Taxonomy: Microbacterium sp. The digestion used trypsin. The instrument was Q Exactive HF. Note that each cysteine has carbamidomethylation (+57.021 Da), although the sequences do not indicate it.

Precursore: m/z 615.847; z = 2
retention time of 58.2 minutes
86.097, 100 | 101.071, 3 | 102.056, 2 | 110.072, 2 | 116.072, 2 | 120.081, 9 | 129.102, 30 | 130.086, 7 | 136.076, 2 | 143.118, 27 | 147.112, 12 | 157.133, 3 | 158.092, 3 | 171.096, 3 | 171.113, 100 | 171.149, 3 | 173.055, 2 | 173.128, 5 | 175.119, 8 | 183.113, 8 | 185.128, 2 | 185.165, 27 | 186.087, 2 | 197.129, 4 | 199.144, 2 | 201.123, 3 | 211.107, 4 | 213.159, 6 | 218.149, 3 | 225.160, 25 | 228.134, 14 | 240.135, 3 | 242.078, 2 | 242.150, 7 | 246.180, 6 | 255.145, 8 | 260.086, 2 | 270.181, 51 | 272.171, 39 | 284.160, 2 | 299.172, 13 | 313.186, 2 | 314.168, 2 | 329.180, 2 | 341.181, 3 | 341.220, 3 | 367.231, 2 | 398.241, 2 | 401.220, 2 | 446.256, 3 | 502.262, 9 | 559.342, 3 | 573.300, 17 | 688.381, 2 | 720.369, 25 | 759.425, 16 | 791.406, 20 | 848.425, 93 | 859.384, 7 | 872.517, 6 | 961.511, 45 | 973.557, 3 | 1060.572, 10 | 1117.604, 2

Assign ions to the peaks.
[(175.119, "y1+"), (272.171, "y2+"), (502.262, "y4+"), (573.300, "y5+"), (720.369, "y6+"), (791.406, "y7+"), (848.425, "y8+"), (961.511, "y9+"), (1060.572, "y10+"), (171.113, "b2+"), (270.181, "b3+"), (158.092, "y1-NH3+"), (255.145, "y2-NH3+"), (143.118, "a2+"), (185.165, "int. VI-CO"), (213.159, "int. VI"), (242.150, "int. IGA"), (341.220, "int. AVIG"), (86.097, "imm. L/I"), (102.056, "imm. E"), (120.081, "imm. F")]

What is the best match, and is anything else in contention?
VAVIGAFATEPR, probability 99%
Another precursor seems to contribute: LGSTIAEIAEVK, 2+, precursor 615.85. Ions: y1+ 147.112, y2+ 246.180, y5+ 559.342, y7+ 759.425, y9+ 973.557, y11+ 1117.604